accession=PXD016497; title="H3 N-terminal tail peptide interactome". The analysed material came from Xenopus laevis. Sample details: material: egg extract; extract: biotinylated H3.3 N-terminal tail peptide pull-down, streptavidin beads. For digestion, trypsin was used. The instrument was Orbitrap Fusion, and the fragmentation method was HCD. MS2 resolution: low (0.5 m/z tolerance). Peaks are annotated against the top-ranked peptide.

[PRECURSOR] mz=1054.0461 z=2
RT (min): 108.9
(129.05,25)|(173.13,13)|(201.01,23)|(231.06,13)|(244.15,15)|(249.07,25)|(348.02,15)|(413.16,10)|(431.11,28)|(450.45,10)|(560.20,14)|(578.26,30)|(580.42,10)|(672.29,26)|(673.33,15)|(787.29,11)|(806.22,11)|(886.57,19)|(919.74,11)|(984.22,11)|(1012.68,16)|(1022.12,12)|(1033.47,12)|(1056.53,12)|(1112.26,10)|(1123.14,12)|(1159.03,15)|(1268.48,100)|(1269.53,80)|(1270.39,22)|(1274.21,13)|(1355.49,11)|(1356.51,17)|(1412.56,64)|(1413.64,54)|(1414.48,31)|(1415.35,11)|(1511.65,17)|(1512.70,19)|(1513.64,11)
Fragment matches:
173.13 a2
201.01 b2
348.02 b3
413.16 y4-H2O
431.11 y4 or b4-H2O
578.26 b5-H2O
672.29 y7
787.29 y8
1033.47 b10-H2O
1056.53 y11
1268.48 y13
1269.53 y13 13C
1355.49 y14
1412.56 y15
1413.64 y15 13C
1511.65 y16
1512.70 y16 13C
Candidate: TVFTFVGSPDAVVDGALNAAR
Posterior probability: 0.99
Calculated monoisotopic mass: 2106.0746 Da
Intensity explained: 60%
Cleavages seen: 9 of 20
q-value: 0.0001
Source protein: Formimidoyltransferase-cyclodeaminase (XELAEV_18044802mg, A0A974BZQ9)
Organism: Xenopus laevis
Observed mass: 2106.078 Da